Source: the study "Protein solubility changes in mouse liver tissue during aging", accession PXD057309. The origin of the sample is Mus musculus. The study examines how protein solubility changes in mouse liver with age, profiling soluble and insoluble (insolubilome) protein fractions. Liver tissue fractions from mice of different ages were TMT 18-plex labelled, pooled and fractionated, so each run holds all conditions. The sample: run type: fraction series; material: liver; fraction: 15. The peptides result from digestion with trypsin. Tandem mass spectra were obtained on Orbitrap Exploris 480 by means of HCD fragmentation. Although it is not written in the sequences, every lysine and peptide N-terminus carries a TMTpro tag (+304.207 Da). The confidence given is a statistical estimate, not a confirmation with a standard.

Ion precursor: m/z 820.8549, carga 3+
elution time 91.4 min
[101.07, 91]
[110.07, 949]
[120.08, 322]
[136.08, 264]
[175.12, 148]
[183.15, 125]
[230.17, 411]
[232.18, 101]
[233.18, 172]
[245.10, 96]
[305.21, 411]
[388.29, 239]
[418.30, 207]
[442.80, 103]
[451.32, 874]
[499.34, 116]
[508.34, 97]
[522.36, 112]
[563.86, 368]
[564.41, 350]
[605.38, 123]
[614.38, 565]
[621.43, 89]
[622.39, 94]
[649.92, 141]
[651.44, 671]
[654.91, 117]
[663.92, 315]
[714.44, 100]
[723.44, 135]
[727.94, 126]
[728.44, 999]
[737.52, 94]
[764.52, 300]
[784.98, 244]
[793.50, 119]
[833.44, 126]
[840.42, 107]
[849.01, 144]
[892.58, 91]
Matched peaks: 101.07 [imm Q] | 120.08 [imm F] | 305.21 [intact tag] | 442.80 [b2++] | 451.32 [y1] | 499.34 [b3++] | 563.86 [b4++] | 564.41 [y2] | 605.38 [b5-H2O++] | 614.38 [b5++] | 651.44 [y3] | 654.91 [b6-H2O++] | 663.92 [b6++] | 723.44 [y10-H2O++] | 728.44 [b7++] | 737.52 [b1] | 764.52 [y4] | 784.98 [b8++] | 849.01 [b9++] | 892.58 [y5]
Ranked matches:
1) KFLETVELQISLK (0.90)
PTMs: only the fixed ones | Formula: C96[13C]21H197N19[15N]6O30 | Calculated mass: 2459.5185 Da | Backbone bonds with an ion: 12 of 12 | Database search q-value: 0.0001 | From protein: Large ribosomal subunit protein uL1 (Rpl10a, P53026) | Residues: 27-39